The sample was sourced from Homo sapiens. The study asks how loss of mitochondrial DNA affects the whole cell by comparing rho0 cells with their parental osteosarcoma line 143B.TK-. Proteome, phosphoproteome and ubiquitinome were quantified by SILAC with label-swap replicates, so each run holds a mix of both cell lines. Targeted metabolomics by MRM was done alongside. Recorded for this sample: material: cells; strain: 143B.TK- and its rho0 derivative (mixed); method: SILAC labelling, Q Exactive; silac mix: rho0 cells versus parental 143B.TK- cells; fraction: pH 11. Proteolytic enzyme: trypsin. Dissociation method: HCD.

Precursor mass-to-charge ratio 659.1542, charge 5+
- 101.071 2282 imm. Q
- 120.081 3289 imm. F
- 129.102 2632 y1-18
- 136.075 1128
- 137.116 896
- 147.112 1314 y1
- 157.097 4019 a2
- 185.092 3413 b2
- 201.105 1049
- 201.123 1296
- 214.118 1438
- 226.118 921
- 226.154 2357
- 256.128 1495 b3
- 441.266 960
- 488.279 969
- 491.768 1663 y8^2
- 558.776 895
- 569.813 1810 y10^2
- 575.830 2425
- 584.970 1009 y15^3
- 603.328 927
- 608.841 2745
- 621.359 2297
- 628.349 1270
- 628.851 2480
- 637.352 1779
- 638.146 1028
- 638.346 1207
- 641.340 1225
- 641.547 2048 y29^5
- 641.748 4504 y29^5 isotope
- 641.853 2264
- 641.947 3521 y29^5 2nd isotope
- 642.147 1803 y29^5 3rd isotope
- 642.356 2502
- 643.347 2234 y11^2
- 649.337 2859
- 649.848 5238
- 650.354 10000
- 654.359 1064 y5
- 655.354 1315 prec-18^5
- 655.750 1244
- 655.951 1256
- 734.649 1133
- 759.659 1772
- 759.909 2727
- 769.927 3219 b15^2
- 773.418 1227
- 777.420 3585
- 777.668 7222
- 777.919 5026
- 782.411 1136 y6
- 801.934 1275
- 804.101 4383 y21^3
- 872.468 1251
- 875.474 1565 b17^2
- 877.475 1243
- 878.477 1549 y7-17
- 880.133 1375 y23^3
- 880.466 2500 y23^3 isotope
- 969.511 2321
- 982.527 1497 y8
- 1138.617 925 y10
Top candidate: SPATAPKPMPPRPPLPNQQFGVSLQHLQEK isolated at M+1
Chance of being right: 90%
Formula: C148H236N42O41S
Monoisotopic mass: 3289.7394 Da
Intensity explained: 41%
Backbone bonds with an ion: 13 of 29
Protein match: Rho GTPase-activating protein 1 (ARHGAP1, Q07960)
Position in protein: 223-252
Organism: Homo sapiens
Observed mass: 3290.735 Da (M+1 peak)
Order taken from the database: T4-K7, P8-M9, P10-L15, P16-N17, G21-V22, S23-L24, H26-E29